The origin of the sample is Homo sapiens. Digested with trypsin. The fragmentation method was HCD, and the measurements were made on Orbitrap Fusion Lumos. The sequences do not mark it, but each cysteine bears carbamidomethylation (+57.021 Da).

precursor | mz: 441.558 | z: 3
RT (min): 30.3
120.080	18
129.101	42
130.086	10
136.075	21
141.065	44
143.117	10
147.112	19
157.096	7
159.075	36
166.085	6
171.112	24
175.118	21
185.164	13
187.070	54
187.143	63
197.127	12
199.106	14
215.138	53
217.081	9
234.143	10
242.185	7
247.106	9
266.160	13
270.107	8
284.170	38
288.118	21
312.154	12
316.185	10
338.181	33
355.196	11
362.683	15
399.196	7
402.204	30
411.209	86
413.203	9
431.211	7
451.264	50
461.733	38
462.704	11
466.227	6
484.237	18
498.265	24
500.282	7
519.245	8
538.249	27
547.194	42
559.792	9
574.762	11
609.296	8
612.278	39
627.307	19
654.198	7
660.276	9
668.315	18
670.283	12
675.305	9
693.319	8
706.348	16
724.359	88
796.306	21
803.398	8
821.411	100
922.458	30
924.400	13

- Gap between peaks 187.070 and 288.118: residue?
  The observed gap, 101.048, agrees with the residue mass of threonine (T), 101.048.

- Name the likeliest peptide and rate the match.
  ADTLTPPEVDHK 99%

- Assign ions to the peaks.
  821.411: y7
724.359: y6
411.209: y7(2+)
187.143: internal-TL-CO
187.070: b2
215.138: internal-TL
129.101: y1-H2O
284.170: y2
461.733: y8(2+)
159.075: a2
402.204: y7-H2O(2+)
922.458: y8
538.249: internal-PPEVD
498.265: y4
171.112: internal-TP-CO
288.118: b3
147.112: y1
627.307: y5
484.237: b5-H2O
706.348: y6-H2O
362.683: y6(2+)
199.106: internal-TP
266.160: y2-H2O
197.127: internal-TL-H2O
316.185: internal-TLT
130.086: y1-NH3
675.305: internal-PPEVDH
217.081: internal-DT
559.792: y10-H2O(2+)
803.398: y7-H2O
270.107: b3-H2O
609.296: y5-H2O
399.196: y3
431.211: internal-DTLT

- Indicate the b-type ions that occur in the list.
  b2 and b3.